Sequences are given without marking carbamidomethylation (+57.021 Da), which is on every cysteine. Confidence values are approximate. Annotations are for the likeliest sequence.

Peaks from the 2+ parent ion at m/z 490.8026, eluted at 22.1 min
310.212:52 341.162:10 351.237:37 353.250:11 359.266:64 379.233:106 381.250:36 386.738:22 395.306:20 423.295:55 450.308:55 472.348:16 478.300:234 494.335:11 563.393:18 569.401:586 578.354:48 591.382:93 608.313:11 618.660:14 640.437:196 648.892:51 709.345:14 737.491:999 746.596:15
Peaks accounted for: 359.266 = y(3) | 472.348 = y(4) | 569.401 = y(5) | 640.437 = y(6) | 737.491 = y(7) | 341.162 = b(3) | 310.212 = int. PIV | 379.233 = int. PAPI | 381.250 = int. APIV | 423.295 = int. PIVI | 478.300 = int. PAPIV | 591.382 = int. PAPIVI
Best match: GWPAPIVIK
ID confidence: almost certain, 99%
Formula: C49H77N11O10
Calculated mass: 979.5855 Da
Intensity explained: 88%
Bond coverage: 5 of 8
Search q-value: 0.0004
Measured neutral mass: 979.591 Da

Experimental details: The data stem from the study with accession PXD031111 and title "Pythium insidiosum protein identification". The sample was prepared from Pythium sp. PV So7. Experimental condition: strain: Pi-S; material: cell-free culture filtrate; medium: Sabouraud dextrose broth; time: 7 days; treatment: 37 °C (body temperature). Digestion was done with trypsin. The experiment used Bruker Daltonics micrOTOF series as its mass spectrometer.